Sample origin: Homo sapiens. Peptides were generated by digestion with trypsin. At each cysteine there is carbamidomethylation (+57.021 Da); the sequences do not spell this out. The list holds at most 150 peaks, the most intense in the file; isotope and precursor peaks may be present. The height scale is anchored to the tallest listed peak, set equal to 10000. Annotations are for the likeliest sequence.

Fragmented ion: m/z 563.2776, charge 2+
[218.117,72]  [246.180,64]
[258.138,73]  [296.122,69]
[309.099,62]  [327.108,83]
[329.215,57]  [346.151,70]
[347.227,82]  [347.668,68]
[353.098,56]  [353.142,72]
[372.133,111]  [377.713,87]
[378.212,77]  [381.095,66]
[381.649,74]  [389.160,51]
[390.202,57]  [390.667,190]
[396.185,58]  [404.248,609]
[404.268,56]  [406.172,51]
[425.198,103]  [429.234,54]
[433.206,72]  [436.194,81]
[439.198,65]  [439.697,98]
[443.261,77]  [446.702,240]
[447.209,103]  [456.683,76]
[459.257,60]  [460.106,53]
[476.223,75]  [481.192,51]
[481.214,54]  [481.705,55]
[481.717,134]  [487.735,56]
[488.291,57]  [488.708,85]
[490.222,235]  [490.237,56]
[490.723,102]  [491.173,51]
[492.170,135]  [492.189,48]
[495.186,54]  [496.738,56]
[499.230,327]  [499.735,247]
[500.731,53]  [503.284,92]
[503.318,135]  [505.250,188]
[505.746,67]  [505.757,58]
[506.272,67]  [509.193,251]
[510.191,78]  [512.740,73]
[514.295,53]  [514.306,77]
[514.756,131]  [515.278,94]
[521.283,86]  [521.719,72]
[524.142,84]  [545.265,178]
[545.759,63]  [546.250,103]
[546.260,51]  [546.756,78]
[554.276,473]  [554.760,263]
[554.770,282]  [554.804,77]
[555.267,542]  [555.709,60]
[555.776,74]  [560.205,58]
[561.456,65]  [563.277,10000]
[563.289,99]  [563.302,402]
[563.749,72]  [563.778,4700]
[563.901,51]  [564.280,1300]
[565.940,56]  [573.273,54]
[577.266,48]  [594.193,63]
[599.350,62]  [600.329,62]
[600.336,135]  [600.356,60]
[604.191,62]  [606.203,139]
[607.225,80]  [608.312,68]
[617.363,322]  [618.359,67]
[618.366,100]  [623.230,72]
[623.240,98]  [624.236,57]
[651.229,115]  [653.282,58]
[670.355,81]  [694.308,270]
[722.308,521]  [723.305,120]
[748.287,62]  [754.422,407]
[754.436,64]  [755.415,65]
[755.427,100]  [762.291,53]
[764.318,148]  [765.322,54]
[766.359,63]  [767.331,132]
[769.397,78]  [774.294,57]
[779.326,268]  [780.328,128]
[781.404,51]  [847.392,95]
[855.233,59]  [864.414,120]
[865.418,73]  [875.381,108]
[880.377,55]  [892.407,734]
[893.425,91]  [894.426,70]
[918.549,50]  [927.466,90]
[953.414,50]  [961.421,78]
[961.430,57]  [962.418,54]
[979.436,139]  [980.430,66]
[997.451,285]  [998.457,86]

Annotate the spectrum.
347.227 (y3 +LSK); 404.248 (y4 +G); 503.318 (y5 +V); 617.363 (y6 +N); 754.422 (y7 +H); 377.713 (y7^2); 997.451 (y8 +Y[Phospho]); 499.230 (y8^2); 372.133 (b2 +KY[Phospho]); 509.193 (b3 +H); 623.230 (b4 +N); 722.308 (b5 +V); 779.326 (b6 +G); 892.407 (b7 +L); 446.702 (b7^2); 979.436 (b8 +S); 490.222 (b8^2); 329.215 (y3-H2O); 599.350 (y6-H2O); 600.336 (y6-NH3); 491.173 (b3-H2O); 492.170 (b3-NH3); 606.203 (b4-NH3); 353.142 (b5-NH3^2); 762.291 (b6-NH3); 381.649 (b6-NH3^2); 875.381 (b7-NH3); 961.430 (b8-H2O); 481.214 (b8-H2O^2); 481.717 (b8-NH3^2); 481.192 (a3); 694.308 (a5); 864.414 (a7); 514.295 (p-H3PO4^2); 554.276 (p-H2O^2); 554.760 (p-NH3^2); 563.277 (p^2); 381.095 (Y[Phospho]H internal); 378.212 (y7^2 M+1); 490.723 (b8^2 M+1); 499.735 (y8^2 M+1); 618.366 (y6 M+1); 624.236 (b4 M+1); 723.305 (b5 M+1); 755.427 (y7 M+1); 780.328 (b6 M+1); 865.418 (a7 M+1); 998.457 (y8 M+1)

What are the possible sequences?
KY[Phospho]HNVGLSK
Confidence in the match: 0.99

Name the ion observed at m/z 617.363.
The signal at m/z 617.363 corresponds to y6, namely the last 6 residues (NVGLSK), charge 1+.

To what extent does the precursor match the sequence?
The m/z should be 563.2763 in theory, so the error is +2.4 ppm.

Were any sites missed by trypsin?
1, located after K1.

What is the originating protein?
Heterogeneous nuclear ribonucleoprotein D0 (HNRNPD, Q14103), residues 243 to 251.